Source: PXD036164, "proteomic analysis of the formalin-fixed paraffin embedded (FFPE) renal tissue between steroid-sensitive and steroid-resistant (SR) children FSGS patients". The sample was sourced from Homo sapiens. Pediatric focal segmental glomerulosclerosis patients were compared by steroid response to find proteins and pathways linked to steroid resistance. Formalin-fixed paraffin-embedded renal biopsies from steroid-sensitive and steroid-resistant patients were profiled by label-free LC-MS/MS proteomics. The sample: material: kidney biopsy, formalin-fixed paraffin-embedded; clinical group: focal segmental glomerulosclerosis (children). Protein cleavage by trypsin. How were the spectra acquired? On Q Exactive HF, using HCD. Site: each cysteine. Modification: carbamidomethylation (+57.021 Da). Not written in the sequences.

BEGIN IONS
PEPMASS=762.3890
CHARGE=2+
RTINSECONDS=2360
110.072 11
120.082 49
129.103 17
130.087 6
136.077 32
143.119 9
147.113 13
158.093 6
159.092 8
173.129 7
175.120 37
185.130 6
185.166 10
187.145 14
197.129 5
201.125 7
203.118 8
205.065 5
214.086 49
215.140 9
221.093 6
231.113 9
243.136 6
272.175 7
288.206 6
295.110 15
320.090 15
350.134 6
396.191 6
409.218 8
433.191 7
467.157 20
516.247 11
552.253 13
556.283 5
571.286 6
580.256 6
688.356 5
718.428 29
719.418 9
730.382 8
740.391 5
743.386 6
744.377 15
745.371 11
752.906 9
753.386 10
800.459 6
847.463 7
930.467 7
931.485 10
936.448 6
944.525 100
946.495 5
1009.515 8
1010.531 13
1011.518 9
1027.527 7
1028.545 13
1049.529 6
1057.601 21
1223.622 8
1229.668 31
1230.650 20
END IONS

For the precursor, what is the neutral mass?
That works out to 1522.763 Da: (m/z − 1.00728) × 2.

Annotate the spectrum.
944.525	y8+
120.082	F immonium
175.120	y1+
136.077	Y immonium
1229.668	y11+
718.428	y6+
1057.601	y9+
467.157	b4+
295.110	b2+
320.090	M(ox)GD internal
516.247	b5-CH4SO+
753.386	prec-H2O++
231.113	b2-CH4SO+
730.382	prec-CH4SO++
409.218	y3+
847.463	y7+
158.093	y1-NH3+
197.129	PV internal
205.065	M(ox)G internal

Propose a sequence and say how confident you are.
FM(ox)GDLPEPVLYAR - 0.99

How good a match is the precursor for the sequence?
theoretical_mz=762.3818; error=+9.5 ppm.

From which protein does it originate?
Unconventional myosin-VIIb (MYO7B, Q6PIF6), residues 1020 to 1032.

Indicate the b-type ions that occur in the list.
b2 and b4.